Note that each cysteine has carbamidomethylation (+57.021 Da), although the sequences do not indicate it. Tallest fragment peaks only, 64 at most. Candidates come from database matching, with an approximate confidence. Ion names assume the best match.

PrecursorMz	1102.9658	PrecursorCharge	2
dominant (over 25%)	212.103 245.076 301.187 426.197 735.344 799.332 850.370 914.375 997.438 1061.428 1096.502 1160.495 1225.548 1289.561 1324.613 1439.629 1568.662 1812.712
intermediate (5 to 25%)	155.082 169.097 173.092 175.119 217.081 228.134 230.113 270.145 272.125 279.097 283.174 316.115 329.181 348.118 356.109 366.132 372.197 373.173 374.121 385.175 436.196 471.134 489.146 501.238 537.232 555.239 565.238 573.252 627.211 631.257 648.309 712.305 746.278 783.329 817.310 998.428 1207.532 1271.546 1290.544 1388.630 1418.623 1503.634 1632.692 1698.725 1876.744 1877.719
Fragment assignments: 175.12 [y1 +R], 436.20 [y3 +NM(ox)], 565.24 [y4 +E], 712.31 [y5 +F], 799.33 [y6 +S], 914.38 [y7 +D], 1061.43 [y8 +F], 1160.50 [y9 +V], 1289.56 [y10 +E], 1388.63 [y11 +V], 1503.63 [y12 +D], 1632.69 [y13 +E], 1876.74 [y15 +DE], 173.09 [b2 +AT], 230.11 [b3 +G], 329.18 [b4 +V], 573.25 [b6 +DE], 817.31 [b8 +ED], 372.20 [y3-CH4SO], 501.24 [y4-CH4SO], 648.31 [y5-CH4SO], 735.34 [y6-CH4SO], 850.37 [y7-CH4SO], 997.44 [y8-CH4SO], 1096.50 [y9-CH4SO], 1225.55 [y10-CH4SO], 1271.55 [y10-H2O], 1324.61 [y11-CH4SO], 155.08 [b2-H2O], 212.10 [b3-H2O], 426.20 [b5-H2O], 555.24 [b6-H2O], 301.19 [a4], 272.13 [GVD internal], 356.11 [DEE-H2O internal], 373.17 [TGVD internal], 374.12 [DEE internal], 489.15 [DEED internal]
Likeliest peptide: ATGVDEEDVEVFDSFENM(ox)R [99%]
PTMs: oxidation on M18; Monoisotopic mass: 2203.9216 Da; Bonds covered: 15 of 18; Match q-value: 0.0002; From protein: FAST kinase domain-containing protein 5, mitochondrial (FASTKD5, Q7L8L6); Protein's organism: Homo sapiens; Measured neutral mass: 2203.917 Da

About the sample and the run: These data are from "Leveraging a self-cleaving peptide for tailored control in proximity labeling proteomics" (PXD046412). Sample: Homo sapiens. The sample: material: cells; extract: streptavidin pull-down of biotinylated proteins. The proteins had been digested by trypsin. Measurements were performed with Q Exactive HF as the instrument. The software merged each recognised isotope cluster into one peak at charge 1.